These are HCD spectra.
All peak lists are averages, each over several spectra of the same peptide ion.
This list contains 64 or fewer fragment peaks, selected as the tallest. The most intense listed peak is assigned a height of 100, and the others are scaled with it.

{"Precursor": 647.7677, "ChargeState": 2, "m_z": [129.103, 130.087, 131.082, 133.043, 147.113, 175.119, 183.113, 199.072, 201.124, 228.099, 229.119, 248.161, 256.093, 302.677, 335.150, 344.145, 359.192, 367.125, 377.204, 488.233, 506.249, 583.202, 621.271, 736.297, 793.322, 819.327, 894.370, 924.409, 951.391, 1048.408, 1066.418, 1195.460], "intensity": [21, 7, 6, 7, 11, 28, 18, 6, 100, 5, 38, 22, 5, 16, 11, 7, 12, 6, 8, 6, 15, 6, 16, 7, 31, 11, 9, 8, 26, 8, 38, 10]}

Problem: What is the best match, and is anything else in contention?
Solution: VEDGTGDDEETK
Assignment confidence: 0.99
Next best: none

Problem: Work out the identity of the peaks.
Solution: y1-H2O = 129.103; y1-NH3 = 130.087; y1 = 147.113; a2 = 201.124; b2 = 229.119; y2 = 248.161; b3 = 344.145; y3-H2O = 359.192; y3 = 377.204; y4-H2O = 488.233; y4 = 506.249; y5 = 621.271; y6 = 736.297; y7 = 793.322; y8 = 894.370; y9 = 951.391; y10-H2O = 1048.408; y10 = 1066.418; y11 = 1195.460

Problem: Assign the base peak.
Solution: The ion a2 accounts for m/z 201.124: the first 2 residues (VE), charge 1+, minus CO.

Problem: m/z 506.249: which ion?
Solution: Ion: y4. m/z: 506.249. Corresponds to the last 4 residues (EETK), charge 1+.

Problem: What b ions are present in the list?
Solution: b2 and b3.

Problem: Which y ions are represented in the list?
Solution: y1, y2, y3, y4, y5, y6, y7, y8, y9, y10 and y11.